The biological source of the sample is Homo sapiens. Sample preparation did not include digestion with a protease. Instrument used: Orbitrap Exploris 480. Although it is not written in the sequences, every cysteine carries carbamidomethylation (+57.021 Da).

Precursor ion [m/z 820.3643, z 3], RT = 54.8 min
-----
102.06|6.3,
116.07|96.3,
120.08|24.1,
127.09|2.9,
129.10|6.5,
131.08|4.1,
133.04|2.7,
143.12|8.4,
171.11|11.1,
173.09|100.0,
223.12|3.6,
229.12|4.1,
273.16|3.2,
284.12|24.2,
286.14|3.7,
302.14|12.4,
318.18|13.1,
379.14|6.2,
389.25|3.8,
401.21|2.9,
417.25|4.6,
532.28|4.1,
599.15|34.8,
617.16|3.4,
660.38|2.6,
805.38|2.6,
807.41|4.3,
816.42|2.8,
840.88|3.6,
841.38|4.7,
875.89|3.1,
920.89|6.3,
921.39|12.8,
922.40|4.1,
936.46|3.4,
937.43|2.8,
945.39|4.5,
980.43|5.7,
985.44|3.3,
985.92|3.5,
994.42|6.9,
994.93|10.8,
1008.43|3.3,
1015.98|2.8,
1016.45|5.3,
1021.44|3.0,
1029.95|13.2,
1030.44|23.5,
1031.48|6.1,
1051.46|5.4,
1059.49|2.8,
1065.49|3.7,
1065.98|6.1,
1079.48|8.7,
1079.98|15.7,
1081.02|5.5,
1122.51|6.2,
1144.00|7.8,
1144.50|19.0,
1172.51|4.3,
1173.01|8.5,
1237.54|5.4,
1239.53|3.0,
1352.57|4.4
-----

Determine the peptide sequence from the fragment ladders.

The neutral mass calculated from the precursor m/z 820.3643 and charge 3+ is 2458.071 Da.

Series: y; read from: C-terminus; start: water plus a proton (19.018):
y1 116.07: +97.05 = P
y2 173.09: +57.02 = G
y3 302.14: +129.05 = E
y4 401.21: +99.07 = V
Final y -> MH+: 2057.87 = a stretch of undetermined residues

b ions in order from the N-terminus, measured from a proton (1.007):
b2 171.11: +170.10 = a gap that could be A + V, or G + L/I
b3 318.18: +147.07 = F
b4 417.25: +99.07 = V
b5 532.28: +115.03 = D
b6 660.38: +128.10 = K
b8 980.43: +320.05 = a gap consistent with C(+57.02) + C(+57.02)
b9 1051.46: +71.03 = A
b10 1122.51: +71.05 = A
b11 1237.54: +115.03 = D
b12 1352.57: +115.03 = D

Given the precursor mass, the b ion at 1352.57 and the y ion at 401.21 break bonds that are 706.31 apart: a stretch of undetermined residues

So far the sequence reads {170.10}FVDK{320.05}AADD{706.31}VEGP, with masses in place of the unread parts.

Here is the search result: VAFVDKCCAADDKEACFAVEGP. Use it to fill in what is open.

- VA: calculated 170.106, observed 170.10
- C[Carbamidomethyl]C[Carbamidomethyl]: calculated 320.061, observed 320.05
- KEAC[Carbamidomethyl]FA: calculated 706.311, observed 706.31
Total: 2458.060 Da calculated, 2458.071 Da from the precursor.

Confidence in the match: very strong
Peak annotations:
102.06 immonium E
116.07 y1
120.08 immonium F
133.04 immonium C(cam)
143.12 a2
171.11 b2
173.09 y2
229.12 int. VE
284.12 y3-H2O
286.14 int. VEG
302.14 y3
318.18 b3
379.14 int. ACF
389.25 a4
401.21 y4
417.25 b4
532.28 b5
660.38 b6
840.88 b15^2+
841.38 b15^2+ 13C
920.89 b16^2+
921.39 b16^2+ 13C
980.43 b8
985.92 b17-NH3^2+
994.42 b17^2+
994.93 b17^2+ 13C
1021.44 b18-NH3^2+
1029.95 b18^2+
1051.46 b9
1079.48 b19^2+
1079.98 b19^2+ 13C
1122.51 b10
1144.00 b20^2+
1144.50 b20^2+ 13C
1172.51 b21^2+
1173.01 b21^2+ 13C
1237.54 b11
1352.57 b12